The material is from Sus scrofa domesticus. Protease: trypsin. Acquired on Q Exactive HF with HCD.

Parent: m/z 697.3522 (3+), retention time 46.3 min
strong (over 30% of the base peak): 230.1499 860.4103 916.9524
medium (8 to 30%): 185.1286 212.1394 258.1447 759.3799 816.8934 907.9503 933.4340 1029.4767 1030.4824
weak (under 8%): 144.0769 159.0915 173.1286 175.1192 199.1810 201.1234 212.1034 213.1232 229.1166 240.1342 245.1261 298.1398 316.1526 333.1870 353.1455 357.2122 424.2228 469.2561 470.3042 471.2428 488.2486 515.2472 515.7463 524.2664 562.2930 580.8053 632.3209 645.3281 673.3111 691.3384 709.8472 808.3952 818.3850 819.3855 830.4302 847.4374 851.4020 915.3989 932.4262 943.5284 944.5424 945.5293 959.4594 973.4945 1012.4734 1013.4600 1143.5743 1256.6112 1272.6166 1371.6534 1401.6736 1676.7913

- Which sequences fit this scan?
  (+57.02)-SLLSDVEELAERETQASR
Conf.: good

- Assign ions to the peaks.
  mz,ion
175.12,y1
333.19,y3
562.29,y5
691.34,y6
847.44,y7
424.22,y7 2+
524.27,y9 2+
580.81,y10 2+
645.33,y11 2+
709.85,y12 2+
759.38,y13 2+
816.89,y14 2+
860.41,y15 2+
916.95,y16 2+
973.49,y17 2+
258.14,b2
245.13,y2-NH3
959.46,y8-NH3
1030.48,y9-NH3
515.75,y9-NH3 2+
1143.57,y10-NH3
1272.62,y11-NH3
851.40,y15-H2O 2+
907.95,y16-H2O 2+
240.13,b2-H2O
230.15,a2
173.13,int. LS-CO
185.13,int. LA
201.12,int. LS
229.12,int. VE
298.14,int. LSD-H2O
316.15,int. LSD
471.24,int. VEEL